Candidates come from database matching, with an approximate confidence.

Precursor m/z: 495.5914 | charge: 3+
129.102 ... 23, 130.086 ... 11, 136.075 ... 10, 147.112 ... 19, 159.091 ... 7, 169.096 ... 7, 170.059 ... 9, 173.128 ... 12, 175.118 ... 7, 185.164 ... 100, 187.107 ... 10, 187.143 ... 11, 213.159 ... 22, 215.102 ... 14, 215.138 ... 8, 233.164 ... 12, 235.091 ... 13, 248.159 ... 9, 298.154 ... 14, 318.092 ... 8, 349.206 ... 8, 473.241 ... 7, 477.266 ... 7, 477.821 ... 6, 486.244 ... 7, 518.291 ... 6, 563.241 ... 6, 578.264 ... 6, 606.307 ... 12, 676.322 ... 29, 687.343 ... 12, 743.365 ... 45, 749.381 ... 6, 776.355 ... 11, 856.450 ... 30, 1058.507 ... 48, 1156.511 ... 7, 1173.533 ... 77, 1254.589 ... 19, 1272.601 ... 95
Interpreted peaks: 147.112 [y1 +K] | 248.159 [y2 +T] | 349.206 [y3 +T] | 477.266 [y4 +Q] | 606.307 [y5 +E] | 743.365 [y6 +H] | 856.450 [y7 +L] | 486.244 [y8^2 +D] | 1058.507 [y9 +S] | 1173.533 [y10 +D] | 1272.601 [y11 +V] | 213.159 [b2 +VI] | 129.102 [y1-H2O] | 130.086 [y1-NH3] | 1156.511 [y10-NH3] | 578.264 [y10-H2O^2] | 1254.589 [y11-H2O] | 185.164 [a2] | 187.107 [int. VD-CO] | 215.102 [int. VD] | 318.092 [int. DSD]
Top candidate: VIVDSDLHEQTTK (confidence 99%)
Chemical formula: C63H105N17O24
Monoisotopic mass: 1483.7518 Da
Explained intensity: 75%
Bond coverage: 11 of 12
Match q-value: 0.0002
Neutral mass: 1483.752 Da

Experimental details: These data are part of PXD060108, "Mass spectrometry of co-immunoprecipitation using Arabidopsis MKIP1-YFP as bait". Sample: Arabidopsis thaliana. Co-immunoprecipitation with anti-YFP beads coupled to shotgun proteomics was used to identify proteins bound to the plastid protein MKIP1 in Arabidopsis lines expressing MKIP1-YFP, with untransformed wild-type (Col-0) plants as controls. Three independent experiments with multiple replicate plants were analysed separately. Sample conditions: strain: Col-0; extract: anti-YFP co-immunoprecipitate. The protease used was trypsin. Run on Q Exactive. Where isotope peaks gave a fragment's charge, it was converted to its singly charged m/z.